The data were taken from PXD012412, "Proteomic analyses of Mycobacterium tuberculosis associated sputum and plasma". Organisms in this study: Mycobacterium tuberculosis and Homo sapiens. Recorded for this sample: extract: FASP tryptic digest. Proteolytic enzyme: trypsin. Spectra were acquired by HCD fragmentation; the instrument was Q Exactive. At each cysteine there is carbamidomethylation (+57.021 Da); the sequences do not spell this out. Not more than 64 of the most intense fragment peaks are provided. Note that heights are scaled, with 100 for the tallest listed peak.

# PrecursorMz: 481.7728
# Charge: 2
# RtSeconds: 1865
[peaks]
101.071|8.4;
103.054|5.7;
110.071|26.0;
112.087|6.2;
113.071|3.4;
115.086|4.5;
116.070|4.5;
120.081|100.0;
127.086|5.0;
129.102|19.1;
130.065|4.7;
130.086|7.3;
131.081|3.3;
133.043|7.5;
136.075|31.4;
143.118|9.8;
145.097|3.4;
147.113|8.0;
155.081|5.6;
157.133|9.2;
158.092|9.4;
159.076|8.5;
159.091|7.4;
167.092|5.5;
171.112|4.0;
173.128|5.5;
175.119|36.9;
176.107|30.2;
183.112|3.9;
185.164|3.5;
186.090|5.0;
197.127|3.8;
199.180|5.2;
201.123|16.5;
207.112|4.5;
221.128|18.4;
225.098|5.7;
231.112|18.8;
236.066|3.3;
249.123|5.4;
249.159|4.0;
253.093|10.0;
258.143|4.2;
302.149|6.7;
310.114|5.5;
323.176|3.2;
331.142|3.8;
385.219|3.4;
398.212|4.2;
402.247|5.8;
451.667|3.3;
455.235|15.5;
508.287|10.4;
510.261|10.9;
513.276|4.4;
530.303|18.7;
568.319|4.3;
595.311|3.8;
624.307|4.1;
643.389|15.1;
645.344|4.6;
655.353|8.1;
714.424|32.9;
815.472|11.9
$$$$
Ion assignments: y1 = 175.119 | y3 = 402.247 | y4 = 530.303 | y5 = 643.389 | y6 = 714.424 | y7 = 815.472 | b2 = 249.123 | y1-NH3 = 158.092 | y3-NH3 = 385.219 | y4-NH3 = 513.276 | b2-H2O = 231.112 | b3-H2O = 302.149 | a2 = 221.128 | Q immonium = 101.071 | R-NH3 immonium = 112.087 | F immonium = 120.081
Match: FTAIQNLR
Confidence: secure, 99%
Mods: none
Chemical formula: C43H71N13O12
Precursor mass error: -3.6 ppm
Explained intensity: 45%
Bond coverage: 6 of 7
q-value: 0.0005
Protein: Lactotransferrin (LTF, P02788)
Protein's organism: Homo sapiens
Measured neutral mass: 961.531 Da